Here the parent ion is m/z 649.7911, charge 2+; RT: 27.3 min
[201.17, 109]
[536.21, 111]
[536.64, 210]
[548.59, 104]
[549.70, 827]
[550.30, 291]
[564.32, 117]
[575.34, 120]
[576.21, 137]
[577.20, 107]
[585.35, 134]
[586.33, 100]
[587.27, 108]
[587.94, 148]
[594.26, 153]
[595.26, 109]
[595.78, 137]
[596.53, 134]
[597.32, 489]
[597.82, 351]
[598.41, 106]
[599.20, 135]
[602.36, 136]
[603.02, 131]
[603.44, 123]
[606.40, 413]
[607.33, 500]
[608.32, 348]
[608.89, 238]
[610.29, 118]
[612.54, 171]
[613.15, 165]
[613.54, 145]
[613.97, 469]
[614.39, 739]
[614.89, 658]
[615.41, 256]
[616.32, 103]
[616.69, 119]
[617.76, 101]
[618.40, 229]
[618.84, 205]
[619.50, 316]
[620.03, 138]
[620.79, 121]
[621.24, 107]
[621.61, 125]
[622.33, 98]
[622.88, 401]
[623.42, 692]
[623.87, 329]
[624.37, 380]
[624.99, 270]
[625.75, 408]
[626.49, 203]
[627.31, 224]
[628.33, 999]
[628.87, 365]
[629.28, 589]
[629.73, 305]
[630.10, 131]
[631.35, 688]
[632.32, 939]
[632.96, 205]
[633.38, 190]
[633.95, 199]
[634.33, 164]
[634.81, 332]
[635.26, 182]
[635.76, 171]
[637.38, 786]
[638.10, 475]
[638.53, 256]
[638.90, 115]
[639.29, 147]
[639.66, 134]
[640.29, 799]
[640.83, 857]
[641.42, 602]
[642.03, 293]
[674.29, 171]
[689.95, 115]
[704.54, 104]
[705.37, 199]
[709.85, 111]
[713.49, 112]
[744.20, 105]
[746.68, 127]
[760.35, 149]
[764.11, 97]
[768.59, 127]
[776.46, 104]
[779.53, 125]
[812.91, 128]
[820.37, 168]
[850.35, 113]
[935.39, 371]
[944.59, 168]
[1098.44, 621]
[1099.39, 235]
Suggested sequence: SLYDDVD(+57.02)TGEK
Assignment confidence: unlikely, 30%
Other contenders: SLYDDVDTGE(+57.02)K (unlikely, 20%); SLYDDVDTGEK(+57.02) (unlikely, 15%)
Positional isomers that this scan does not fully resolve.
Observed mass: 1297.568 Da
Ions assigned (first sequence): y5+ 606.40; y6+ +V 705.37; y7+ +D 820.37; y8+ +D 935.39; y9+ +Y 1098.44; y9++ 549.70; b2+ +SL 201.17; b5+ +YDD 594.26; b5-H2O+ 576.21; precursor-H2O++ 640.83; y9+ isotope 1099.39

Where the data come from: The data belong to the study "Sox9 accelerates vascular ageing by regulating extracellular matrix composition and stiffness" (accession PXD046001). Sample source (organism): Homo sapiens. Proteins were digested with trypsin. Run on Orbitrap Fusion Lumos. Fragment tolerance: 0.5 m/z.